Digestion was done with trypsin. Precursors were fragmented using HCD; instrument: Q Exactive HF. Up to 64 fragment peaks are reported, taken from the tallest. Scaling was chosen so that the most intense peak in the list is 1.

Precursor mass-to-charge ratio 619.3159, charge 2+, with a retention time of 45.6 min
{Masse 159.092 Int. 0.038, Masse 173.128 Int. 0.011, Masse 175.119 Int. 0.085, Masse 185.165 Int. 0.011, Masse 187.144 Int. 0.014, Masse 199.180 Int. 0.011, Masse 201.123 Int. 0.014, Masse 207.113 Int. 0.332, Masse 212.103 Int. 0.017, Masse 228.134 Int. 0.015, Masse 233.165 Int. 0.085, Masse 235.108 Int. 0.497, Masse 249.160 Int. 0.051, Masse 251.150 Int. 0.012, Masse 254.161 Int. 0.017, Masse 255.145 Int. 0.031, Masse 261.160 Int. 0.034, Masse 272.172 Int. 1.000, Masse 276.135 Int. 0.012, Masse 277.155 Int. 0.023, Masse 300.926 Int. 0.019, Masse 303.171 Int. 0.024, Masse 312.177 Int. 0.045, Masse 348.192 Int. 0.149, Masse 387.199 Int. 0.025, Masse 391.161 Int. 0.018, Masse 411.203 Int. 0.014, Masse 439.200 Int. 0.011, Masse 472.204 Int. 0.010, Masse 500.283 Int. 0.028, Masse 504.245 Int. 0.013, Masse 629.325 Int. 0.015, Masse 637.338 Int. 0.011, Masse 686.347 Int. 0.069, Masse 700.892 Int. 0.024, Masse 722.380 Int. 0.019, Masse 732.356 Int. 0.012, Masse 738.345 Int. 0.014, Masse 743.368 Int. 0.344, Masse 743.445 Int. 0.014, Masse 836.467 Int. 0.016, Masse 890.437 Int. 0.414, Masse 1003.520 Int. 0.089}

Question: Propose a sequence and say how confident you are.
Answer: AYIFGGEIDPR 99%

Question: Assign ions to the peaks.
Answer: y1 +R at 175.119; y2 +P at 272.172; y3 +D at 387.199; y4 +I at 500.283; y5 +E at 629.325; y6 +G at 686.347; y7 +G at 743.368; y8 +F at 890.437; y9 +I at 1003.520; b2 +AY at 235.108; b3 +I at 348.192; b7 at 738.345; y2-H2O at 254.161; y2-NH3 at 255.145; a2 at 207.113; int(IF-CO) at 233.165; int(YI-CO) at 249.160; int(IF) at 261.160; int(YI) at 277.155; int(FGGE) at 391.161

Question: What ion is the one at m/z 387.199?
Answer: That peak, m/z 387.199, is y3: the last 3 residues (DPR), charge 1+.